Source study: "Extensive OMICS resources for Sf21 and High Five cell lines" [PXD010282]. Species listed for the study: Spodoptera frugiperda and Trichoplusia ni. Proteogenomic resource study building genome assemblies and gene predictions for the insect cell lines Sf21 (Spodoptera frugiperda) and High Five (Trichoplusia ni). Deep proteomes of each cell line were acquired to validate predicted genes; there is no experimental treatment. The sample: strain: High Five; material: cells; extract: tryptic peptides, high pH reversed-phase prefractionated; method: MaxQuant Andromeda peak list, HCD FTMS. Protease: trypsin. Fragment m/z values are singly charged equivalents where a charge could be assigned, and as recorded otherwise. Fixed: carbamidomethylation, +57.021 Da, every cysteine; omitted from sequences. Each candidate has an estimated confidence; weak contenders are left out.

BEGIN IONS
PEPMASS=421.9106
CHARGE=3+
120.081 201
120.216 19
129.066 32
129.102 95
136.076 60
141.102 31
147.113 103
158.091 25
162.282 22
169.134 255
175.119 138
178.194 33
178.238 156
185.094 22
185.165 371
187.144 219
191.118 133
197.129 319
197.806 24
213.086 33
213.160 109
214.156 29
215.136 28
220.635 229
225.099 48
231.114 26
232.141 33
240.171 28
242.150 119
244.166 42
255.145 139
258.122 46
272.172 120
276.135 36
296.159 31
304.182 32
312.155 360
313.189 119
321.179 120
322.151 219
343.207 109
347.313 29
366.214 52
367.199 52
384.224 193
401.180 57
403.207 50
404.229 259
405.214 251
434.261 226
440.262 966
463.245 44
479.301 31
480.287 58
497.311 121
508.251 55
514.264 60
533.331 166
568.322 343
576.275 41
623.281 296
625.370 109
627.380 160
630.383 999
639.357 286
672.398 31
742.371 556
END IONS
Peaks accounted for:
175.119,y1
272.172,y2
343.207,y3
440.262,y4
220.635,y4²⁺
568.322,y6
639.357,y7
242.150,b2
313.189,b3
384.224,b4
497.311,b5
625.370,b6
158.091,y1-NH3
255.145,y2-NH3
296.159,b3-NH3
366.214,b4-H2O
367.199,b4-NH3
479.301,b5-H2O
480.287,b5-NH3
214.156,a2
Best candidate: QLAALQAGAPAPR, 99%
PTMs: none; Calculated mass: 1262.7095 Da; Precursor error: +0.4 ppm; Cleavages seen: 10 of 12; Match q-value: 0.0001; Order not fixed by the main ion series: Q1-L2, G8-A9